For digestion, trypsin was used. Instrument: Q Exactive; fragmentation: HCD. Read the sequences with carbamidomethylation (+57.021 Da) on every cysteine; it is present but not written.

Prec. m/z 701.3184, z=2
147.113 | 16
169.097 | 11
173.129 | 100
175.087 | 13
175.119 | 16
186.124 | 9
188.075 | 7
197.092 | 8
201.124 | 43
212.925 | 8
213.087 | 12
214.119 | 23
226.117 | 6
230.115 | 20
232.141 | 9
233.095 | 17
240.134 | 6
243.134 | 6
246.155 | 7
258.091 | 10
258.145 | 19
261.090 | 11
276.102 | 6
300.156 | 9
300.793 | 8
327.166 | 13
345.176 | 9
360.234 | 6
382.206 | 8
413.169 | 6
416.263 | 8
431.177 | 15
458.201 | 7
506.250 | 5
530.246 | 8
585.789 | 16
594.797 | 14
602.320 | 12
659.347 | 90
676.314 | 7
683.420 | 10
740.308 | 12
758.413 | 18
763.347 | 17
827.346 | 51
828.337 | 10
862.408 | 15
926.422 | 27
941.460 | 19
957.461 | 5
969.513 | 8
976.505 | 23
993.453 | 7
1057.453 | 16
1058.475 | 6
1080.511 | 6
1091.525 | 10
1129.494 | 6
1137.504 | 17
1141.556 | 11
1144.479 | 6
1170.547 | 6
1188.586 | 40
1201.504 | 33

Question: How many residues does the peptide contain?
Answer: Number of residues: 13.

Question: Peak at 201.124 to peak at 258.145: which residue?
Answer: Gap: 57.021 | Match: glycine (G) | Residue mass: 57.021

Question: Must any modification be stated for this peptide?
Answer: Yes (oxidation on M9).

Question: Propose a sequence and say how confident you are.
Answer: SLGSMVSSM(+15.99)TEEK, probability 99%

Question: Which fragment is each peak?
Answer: y1 147.113; y4 506.250; y6 740.308; y7 827.346; y8 926.422; y9 1057.453; y10 1144.479; y11 1201.504; b2 201.124; b3 258.145; b4 345.176; y6-CH4SO 676.314; y7-CH4SO 763.347; y9-CH4SO 993.453; y11-CH4SO 1137.504; b3-H2O 240.134; b4-H2O 327.166; b5-H2O 458.201; a2 173.129; int(GSM-H2O) 258.091; int(GSM) 276.102

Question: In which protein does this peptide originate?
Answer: UDP-glucuronosyltransferase 2B17 (Ugt2b17, P08542), residues 309 to 321 (shared; other genes: 4).

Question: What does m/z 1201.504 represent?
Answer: The peak at m/z 1201.504 comes from y11, that is, the last 11 residues (GSMVSSMTEEK), charge 1+.

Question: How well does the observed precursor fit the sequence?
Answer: m/z calculated: 701.3154. Resulting error: +4.2 ppm.